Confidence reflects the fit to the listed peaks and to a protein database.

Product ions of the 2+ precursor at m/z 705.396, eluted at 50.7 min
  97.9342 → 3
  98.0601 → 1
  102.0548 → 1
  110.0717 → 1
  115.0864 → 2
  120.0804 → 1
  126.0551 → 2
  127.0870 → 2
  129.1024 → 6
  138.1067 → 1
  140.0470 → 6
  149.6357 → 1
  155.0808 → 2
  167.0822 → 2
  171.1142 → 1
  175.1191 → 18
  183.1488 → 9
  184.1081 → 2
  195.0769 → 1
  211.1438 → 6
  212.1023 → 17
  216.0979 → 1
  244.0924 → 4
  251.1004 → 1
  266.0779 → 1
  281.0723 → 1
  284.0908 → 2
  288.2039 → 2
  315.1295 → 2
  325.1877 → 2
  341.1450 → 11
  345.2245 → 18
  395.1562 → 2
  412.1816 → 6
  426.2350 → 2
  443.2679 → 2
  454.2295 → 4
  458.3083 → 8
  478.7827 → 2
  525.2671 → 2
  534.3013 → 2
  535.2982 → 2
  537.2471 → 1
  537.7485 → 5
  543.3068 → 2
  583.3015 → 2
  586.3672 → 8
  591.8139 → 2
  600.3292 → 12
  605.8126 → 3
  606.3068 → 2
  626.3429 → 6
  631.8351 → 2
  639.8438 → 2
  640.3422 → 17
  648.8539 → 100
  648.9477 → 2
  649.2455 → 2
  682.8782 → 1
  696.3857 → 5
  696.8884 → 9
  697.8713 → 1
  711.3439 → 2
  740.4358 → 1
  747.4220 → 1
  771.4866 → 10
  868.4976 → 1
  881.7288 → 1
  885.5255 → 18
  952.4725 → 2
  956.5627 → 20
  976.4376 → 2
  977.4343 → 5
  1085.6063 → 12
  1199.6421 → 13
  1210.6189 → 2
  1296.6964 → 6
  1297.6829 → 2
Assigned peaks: 102.0548 immonium E; 171.1142 int. IG; 175.1191 y1; 183.1488 a2; 184.1081 int. PN-CO; 211.1438 b2; 212.1023 int. PN; 216.0979 int. NE-CO; 244.0924 int. NE; 288.2039 y2; 315.1295 int. NEA; 325.1877 b3; 341.1450 int. PNE; 345.2245 y3; 412.1816 int. PNEA; 426.2350 a4; 443.2679 y7²⁺; 454.2295 b4; 458.3083 y4; 478.7827 y8²⁺; 525.2671 b5; 534.3013 y9-H2O²⁺; 543.3068 y9²⁺; 586.3672 y5; 591.8139 y10-NH3²⁺; 600.3292 y10²⁺; 639.8438 y11-H2O²⁺; 640.3422 y11-NH3²⁺; 648.8539 y11²⁺; 696.3857 prec-H2O²⁺; 696.8884 prec-NH3²⁺; 711.3439 int. PNEANK[Carbamidomethyl]; 771.4866 y6; 868.4976 y7-NH3; 885.5255 y7; 956.5627 y8; 1085.6063 y9; 1199.6421 y10; 1296.6964 y11
Top hit: IPNEANK[Carbamidomethyl]QIGLR (90%)
Modified residues: carbamidomethylation on K7; Intensity explained: 81%; Bonds covered: 11 of 11; Protein: Vitellogenin (NEMVEDRAFT_v1g205229, A7S177); Observed mass: 1408.777 Da

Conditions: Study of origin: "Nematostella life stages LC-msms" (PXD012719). The biological source of the sample is Nematostella vectensis. The enzyme used for digestion was trypsin. Recorded with HCD fragmentation (instrument: Q Exactive).